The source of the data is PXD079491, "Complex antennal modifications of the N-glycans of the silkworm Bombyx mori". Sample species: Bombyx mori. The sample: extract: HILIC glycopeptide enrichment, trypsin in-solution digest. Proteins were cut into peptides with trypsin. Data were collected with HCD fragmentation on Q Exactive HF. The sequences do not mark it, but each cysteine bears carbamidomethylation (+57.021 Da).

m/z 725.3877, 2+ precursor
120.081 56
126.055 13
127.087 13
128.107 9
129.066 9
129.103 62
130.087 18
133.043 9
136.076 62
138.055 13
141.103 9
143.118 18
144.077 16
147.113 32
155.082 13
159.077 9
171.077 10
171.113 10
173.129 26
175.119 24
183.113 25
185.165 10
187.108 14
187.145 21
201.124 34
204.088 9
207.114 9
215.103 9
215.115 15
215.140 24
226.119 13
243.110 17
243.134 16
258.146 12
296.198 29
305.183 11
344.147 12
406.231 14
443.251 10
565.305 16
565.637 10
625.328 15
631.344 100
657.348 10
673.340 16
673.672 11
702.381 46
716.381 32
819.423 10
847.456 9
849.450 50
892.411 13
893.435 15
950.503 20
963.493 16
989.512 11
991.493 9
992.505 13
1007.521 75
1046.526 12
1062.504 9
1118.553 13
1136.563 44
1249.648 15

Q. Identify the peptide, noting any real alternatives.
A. VTLEGTFAPQTGTK (prob. 99%)

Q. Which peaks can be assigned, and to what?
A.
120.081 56 Imm-F
126.055 13 none
127.087 13 none
128.107 9 none
129.066 9 none
129.103 62 y1-H2O
130.087 18 y1-NH3
133.043 9 none
136.076 62 none
138.055 13 none
141.103 9 none
143.118 18 none
144.077 16 none
147.113 32 y1
155.082 13 none
159.077 9 int GT
171.077 10 none
171.113 10 none
173.129 26 a2
175.119 24 none
183.113 25 b2-H2O
185.165 10 none
187.108 14 none
187.145 21 int TL-CO
201.124 34 b2
204.088 9 none
207.114 9 none
215.103 9 none
215.115 15 none
215.140 24 int TL
226.119 13 int PQ
243.110 17 none
243.134 16 int LE
258.146 12 none
296.198 29 b3-H2O
305.183 11 y3
344.147 12 none
406.231 14 y4
443.251 10 b4
565.305 16 none
565.637 10 none
625.328 15 y12++
631.344 100 y6
657.348 10 none
673.340 16 none
673.672 11 none
702.381 46 y7
716.381 32 precursor-H2O++
819.423 10 b8
847.456 9 none
849.450 50 y8
892.411 13 none
893.435 15 none
950.503 20 y9
963.493 16 none
989.512 11 y10-H2O
991.493 9 none
992.505 13 none
1007.521 75 y10
1046.526 12 none
1062.504 9 none
1118.553 13 y11-H2O
1136.563 44 y11
1249.648 15 y12